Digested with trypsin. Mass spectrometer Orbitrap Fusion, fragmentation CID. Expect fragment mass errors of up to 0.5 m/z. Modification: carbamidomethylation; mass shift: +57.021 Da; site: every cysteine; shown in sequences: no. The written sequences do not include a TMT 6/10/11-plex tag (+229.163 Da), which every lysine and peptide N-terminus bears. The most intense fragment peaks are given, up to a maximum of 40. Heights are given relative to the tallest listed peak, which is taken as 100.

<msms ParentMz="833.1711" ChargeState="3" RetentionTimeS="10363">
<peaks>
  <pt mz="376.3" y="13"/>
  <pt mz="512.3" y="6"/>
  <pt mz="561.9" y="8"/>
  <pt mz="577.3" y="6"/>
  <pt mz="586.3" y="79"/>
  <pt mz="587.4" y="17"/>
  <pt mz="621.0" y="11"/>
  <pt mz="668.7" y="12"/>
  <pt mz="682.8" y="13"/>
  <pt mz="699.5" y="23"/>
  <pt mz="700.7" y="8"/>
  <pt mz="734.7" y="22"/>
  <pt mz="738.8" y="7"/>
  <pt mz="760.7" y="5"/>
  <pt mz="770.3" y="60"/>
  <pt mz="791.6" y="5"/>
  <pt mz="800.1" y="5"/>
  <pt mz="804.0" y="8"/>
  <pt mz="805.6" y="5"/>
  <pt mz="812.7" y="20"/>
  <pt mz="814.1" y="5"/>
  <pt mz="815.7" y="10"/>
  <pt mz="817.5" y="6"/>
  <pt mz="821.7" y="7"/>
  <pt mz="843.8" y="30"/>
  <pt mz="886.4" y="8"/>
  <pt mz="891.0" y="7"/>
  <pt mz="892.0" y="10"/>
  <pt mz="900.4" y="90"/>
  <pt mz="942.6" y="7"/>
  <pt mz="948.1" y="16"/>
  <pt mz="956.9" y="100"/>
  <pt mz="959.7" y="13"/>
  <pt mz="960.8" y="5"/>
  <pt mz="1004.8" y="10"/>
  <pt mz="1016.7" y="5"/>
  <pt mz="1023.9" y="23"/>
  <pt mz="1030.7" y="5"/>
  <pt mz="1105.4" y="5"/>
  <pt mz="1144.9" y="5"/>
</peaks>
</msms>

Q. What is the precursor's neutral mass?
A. First m/z − 1.00728, then × 3: 2496.491 Da.

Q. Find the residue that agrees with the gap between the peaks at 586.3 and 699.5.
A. The separation is 113.2, consistent with leucine or isoleucine (L/I) at residue mass 113.1.

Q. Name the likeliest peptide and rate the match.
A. LMQITSLHSLNAFLLPIK
Estimated probability: 99%

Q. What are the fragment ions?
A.
y(1) +K: 376.3
y(3) +PI: 586.3
y(4) +L: 699.5
y(5) +L: 812.7
y(6) +F: 959.7
y(7) +A: 1030.7
y(8) +N: 1144.9
y(14)++: 892.0
b(7): 1016.7
b(8)++ +H: 577.3
b(9)++ +S: 621.0
b(11)++ +LN: 734.7
b(12)++ +A: 770.3
b(13)++ +F: 843.8
b(14)++ +L: 900.4
b(15)++ +L: 956.9
y(6)-NH3: 942.6
b(6)-NH3: 886.4
b(14)-H2O++: 891.0
y(3) isotope: 587.4
y(6) isotope: 960.8

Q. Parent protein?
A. GMP synthase [glutamine-hydrolyzing] (GMPS, P49915), residues 498 to 515.